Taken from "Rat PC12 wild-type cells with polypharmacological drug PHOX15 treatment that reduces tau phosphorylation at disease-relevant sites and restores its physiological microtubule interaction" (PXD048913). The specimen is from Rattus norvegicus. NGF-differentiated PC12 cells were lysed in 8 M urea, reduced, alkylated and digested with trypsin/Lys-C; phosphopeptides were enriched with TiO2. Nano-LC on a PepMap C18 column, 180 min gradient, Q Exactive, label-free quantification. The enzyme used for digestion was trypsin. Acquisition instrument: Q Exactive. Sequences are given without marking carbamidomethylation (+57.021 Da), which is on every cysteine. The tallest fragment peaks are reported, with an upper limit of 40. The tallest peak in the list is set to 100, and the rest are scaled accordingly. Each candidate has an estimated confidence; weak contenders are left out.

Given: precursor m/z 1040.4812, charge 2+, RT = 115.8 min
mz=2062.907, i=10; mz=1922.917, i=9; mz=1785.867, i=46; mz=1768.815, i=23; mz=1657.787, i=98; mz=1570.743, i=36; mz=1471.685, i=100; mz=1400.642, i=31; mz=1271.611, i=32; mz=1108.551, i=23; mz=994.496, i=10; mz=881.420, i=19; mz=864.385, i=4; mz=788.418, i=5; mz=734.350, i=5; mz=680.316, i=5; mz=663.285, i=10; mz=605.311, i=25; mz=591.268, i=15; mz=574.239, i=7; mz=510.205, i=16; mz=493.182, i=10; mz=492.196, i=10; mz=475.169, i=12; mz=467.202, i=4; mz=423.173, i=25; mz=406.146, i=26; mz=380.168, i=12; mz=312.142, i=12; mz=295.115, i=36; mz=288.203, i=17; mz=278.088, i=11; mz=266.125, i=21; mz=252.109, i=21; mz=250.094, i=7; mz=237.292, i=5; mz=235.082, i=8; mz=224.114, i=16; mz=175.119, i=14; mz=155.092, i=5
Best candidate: (carb)-NHQSVAEYNIFEGMELR - fairly confident, 90%
PTMs: carbamylation on the N-terminus | Monoisotopic mass: 2078.9480 Da | Intensity explained: 85% | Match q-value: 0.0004 | From protein: Dihydropyrimidinase-related protein 3 (Dpysl3, Q62952) | Residues: 424-440 | Neutral mass: 2078.948 Da | Order taken from the database: G13-E15
Peak identities: y1 at 175.119; y2 at 288.203; y5 at 605.311; y6 at 734.350; y7 at 881.420; y8 at 994.496; y9 at 1108.551; y10 at 1271.611; y11 at 1400.642; y12 at 1471.685; y13 at 1570.743; y14 at 1657.787; y15 at 1785.867; y16 at 1922.917; b2 at 295.115; b3 at 423.173; b4 at 510.205; b6 at 680.316; y7-NH3 at 864.385; y15-NH3 at 1768.815; b2-NH3 at 278.088; b3-NH3 at 406.146; b4-H2O at 492.196; b4-NH3 at 493.182; b5-H2O at 591.268; b6-NH3 at 663.285; int HQ at 266.125